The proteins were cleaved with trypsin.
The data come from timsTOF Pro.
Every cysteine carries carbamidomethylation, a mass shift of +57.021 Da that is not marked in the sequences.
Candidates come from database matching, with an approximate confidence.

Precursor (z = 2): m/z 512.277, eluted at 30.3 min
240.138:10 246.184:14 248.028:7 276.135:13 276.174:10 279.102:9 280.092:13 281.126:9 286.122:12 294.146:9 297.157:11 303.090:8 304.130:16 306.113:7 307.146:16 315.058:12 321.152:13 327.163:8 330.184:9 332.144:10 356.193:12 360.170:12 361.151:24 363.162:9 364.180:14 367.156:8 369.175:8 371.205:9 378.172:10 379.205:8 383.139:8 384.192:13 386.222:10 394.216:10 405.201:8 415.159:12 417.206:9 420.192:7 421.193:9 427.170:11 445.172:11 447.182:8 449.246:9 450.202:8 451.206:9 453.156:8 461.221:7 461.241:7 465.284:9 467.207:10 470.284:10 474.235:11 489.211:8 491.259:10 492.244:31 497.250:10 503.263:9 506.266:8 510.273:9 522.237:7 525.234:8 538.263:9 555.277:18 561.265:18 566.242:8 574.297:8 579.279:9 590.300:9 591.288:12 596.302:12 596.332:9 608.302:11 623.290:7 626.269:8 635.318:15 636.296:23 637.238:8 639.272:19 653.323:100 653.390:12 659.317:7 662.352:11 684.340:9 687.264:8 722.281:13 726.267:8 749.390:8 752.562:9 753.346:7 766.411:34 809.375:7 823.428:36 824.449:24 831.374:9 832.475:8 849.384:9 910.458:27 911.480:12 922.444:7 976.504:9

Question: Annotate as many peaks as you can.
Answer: y6²⁺ 327.163; SFQ internal 363.162; y4-H2O 491.259; y4-NH3 492.244; prec-H2O²⁺ 503.263; y5-NH3 579.279; y5 596.302; y6-H2O 635.318; y6-NH3 636.296; y6 653.323; b8 749.390; y7 766.411; y8 823.428; y9 910.458

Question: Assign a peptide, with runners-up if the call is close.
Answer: LSGIGSSFQK (firm, 99%)

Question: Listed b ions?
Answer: b8.